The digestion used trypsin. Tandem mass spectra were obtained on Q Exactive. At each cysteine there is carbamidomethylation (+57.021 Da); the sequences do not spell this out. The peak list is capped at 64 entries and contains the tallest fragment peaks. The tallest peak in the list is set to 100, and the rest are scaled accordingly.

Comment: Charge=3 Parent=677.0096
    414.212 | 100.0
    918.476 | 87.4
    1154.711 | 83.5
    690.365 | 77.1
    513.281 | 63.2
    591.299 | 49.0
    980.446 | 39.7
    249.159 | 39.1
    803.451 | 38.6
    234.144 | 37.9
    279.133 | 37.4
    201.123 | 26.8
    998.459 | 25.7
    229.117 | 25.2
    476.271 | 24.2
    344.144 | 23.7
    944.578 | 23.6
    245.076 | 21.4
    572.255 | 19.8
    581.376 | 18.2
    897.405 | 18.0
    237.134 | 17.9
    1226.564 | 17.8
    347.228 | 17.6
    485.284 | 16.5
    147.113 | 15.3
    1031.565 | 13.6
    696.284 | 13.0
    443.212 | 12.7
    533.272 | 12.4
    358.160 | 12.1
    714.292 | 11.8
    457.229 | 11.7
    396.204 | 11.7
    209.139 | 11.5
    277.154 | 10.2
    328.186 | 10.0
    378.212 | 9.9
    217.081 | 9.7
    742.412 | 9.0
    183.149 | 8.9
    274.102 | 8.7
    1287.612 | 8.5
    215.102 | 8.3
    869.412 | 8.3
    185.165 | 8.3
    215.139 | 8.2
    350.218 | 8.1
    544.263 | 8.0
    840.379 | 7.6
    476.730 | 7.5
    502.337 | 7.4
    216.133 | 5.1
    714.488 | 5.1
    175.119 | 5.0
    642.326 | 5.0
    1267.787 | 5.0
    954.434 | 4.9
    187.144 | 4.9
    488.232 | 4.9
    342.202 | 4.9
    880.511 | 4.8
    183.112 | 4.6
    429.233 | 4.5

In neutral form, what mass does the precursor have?
2028.007 Da, the result of (m/z minus 1.00728) times 3.

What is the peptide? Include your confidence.
YLHVPDDGTLDLVDEISK, 99%

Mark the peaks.
- 147.113: y1
- 234.144: y2
- 347.228: y3
- 476.271: y4
- 591.299: y5
- 690.365: y6
- 803.451: y7
- 918.476: y8
- 1031.565: y9
- 277.154: b2
- 414.212: b3
- 513.281: b4
- 840.379: b7
- 897.405: b8
- 998.459: b9
- 1226.564: b11
- 216.133: y2-H2O
- 396.204: b3-H2O
- 980.446: b9-H2O
- 249.159: a2
- 485.284: a4
- 869.412: a8
- 183.112: int IS-H2O
- 187.144: int TL-CO
- 201.123: int IS
- 209.139: int HV-CO
- 215.102: int VD
- 215.139: int TL
- 217.081: int DE-CO
- 229.117: int LD
- 237.134: int HV
- 245.076: int DE
- 274.102: int DGT
- 328.186: int DLV
- 342.202: int LDL
- 344.144: int VDE
- 350.218: int LHV
- 358.160: int DEI
- 443.212: int DLVD
- 457.229: int LVDE

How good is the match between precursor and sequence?
The mass error is +0.9 ppm, as the calculated m/z is 677.0090.

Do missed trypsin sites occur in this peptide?
Count: 0.

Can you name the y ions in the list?
y1, y2, y3, y4, y5, y6, y7, y8 and y9.

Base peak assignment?
Peak m/z 414.212 -> b3: the first 3 residues (YLH), charge 1+.